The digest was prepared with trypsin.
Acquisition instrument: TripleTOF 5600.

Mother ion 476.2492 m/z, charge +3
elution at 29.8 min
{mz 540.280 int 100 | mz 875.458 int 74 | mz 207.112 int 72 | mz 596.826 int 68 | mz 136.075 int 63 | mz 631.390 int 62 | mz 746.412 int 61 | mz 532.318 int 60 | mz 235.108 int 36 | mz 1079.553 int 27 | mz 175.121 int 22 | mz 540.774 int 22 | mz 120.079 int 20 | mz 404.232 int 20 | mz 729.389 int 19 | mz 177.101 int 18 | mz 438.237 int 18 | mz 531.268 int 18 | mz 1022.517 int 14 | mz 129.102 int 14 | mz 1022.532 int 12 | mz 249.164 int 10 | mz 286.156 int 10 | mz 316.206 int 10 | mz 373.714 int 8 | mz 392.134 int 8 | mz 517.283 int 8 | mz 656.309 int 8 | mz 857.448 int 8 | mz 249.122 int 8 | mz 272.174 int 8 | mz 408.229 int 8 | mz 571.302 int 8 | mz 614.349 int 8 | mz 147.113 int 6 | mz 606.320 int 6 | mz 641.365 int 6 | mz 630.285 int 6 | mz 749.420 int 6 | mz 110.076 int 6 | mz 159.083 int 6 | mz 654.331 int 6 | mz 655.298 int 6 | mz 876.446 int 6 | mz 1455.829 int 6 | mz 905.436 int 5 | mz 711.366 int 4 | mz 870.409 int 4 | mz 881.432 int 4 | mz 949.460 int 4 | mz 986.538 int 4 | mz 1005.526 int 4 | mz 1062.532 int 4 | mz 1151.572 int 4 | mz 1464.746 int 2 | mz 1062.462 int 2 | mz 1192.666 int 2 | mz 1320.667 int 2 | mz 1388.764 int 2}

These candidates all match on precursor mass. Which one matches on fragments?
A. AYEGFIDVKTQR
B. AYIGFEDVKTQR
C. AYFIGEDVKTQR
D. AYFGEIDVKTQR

Best fit: B
Compare the matched b and y ions: 8 for A, 13 for B, 10 for C and 8 for D.

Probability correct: 99%
What each peak is: 175.12 = y1 | 404.23 = y3 | 532.32 = y4 | 631.39 = y5 | 746.41 = y6 | 373.71 = y6++ | 875.46 = y7 | 438.24 = y7++ | 1022.53 = y8 | 1079.55 = y9 | 540.28 = y9++ | 596.83 = y10++ | 235.11 = b2 | 286.16 = y2-NH3 | 729.39 = y6-NH3 | 857.45 = y7-H2O | 1062.53 = y9-NH3 | 531.27 = y9-H2O++ | 207.11 = a2 | 120.08 = F immonium | 136.08 = Y immonium